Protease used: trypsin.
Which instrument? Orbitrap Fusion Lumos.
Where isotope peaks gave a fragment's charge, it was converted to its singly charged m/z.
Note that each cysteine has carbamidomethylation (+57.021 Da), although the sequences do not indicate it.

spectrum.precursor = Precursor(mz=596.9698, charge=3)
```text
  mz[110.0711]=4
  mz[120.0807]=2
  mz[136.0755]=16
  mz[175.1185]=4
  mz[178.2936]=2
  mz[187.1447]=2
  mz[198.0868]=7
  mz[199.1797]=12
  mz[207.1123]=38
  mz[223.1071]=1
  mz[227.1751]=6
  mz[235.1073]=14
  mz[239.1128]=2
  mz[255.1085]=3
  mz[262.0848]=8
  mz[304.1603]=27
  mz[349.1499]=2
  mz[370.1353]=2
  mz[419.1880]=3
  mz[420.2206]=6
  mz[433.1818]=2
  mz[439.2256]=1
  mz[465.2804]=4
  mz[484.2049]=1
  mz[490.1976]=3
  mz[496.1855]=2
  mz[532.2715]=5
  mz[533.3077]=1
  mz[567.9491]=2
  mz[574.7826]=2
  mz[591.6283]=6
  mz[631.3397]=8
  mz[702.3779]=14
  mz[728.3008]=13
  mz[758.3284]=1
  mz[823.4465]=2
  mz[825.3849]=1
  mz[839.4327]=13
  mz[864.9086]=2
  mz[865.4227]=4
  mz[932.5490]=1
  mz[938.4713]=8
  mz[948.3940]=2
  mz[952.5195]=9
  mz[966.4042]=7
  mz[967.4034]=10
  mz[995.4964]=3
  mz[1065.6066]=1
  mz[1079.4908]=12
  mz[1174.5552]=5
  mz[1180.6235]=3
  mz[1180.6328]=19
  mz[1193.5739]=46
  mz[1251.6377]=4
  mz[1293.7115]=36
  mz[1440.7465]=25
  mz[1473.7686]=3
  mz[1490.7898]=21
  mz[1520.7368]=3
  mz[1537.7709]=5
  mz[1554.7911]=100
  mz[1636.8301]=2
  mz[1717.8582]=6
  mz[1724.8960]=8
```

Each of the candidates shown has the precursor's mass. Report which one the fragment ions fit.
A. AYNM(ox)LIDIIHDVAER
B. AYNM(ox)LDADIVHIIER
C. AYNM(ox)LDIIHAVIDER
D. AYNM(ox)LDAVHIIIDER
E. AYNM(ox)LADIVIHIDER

C fits best.

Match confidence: very high, 99%
Assignments: immonium H (110.07); immonium Y (136.08); y1 (175.12); internal II-CO (199.18); a2 (207.11); internal II (227.18); b2 (235.11); internal NM(ox) (262.08); y2 (304.16); b3 (349.15); y3 (419.19); y7++ (420.22); internal NM(ox)LD (490.20); b4 (496.19); y4 (532.27); y9++ (533.31); y5 (631.34); y6 (702.38); y7 (839.43); y8 (952.52); y9 (1065.61); y10 (1180.63); y11 (1293.71); y12 (1440.75); y13-CH4SO (1490.79); y13-NH3 (1537.77); y13 (1554.79); y14 (1717.86)